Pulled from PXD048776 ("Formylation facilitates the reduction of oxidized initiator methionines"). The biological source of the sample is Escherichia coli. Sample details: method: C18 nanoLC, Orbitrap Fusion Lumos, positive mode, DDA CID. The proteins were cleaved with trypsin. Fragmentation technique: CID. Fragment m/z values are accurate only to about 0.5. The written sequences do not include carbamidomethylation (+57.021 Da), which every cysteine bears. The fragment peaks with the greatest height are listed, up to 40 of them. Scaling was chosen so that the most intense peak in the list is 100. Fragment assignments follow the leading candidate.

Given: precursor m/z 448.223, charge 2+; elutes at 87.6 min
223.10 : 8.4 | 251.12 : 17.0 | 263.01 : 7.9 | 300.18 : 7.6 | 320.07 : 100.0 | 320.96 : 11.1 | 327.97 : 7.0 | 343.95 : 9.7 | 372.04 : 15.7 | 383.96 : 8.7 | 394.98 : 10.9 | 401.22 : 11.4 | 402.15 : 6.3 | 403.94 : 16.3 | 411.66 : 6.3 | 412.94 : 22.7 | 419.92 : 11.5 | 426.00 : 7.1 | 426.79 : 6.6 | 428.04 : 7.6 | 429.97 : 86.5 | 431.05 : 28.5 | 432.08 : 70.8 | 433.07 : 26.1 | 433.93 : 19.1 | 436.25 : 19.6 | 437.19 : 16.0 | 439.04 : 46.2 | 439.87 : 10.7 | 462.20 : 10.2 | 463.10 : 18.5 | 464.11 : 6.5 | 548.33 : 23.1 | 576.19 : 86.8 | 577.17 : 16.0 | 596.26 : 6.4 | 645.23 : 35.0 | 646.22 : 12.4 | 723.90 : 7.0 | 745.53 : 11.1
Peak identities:
320.07  y(3)
576.19  b(4)
439.04  p-H2O++
463.10  b(3)
577.17  b(4) iso1
263.01  y(2)
300.18  b(2)
464.11  b(3) iso1
596.26  y(5)
Peptide matches:
* LWYIGPM(+15.99) (very likely, 85%)
* LWYIGP(+15.99)M (long shot, 5%)
The doubt is over which residue is modified.
Modified residues: oxidation on M7
Molecular formula: C44H62N8O10S
Calculated mass: 894.4310 Da
Backbone bonds with an ion: 4 of 6
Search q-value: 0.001
From protein: Histidine--tRNA ligase (hisS, P60908)
Species: Escherichia coli
Order not shown by the fragments: L1-W2, P6-M7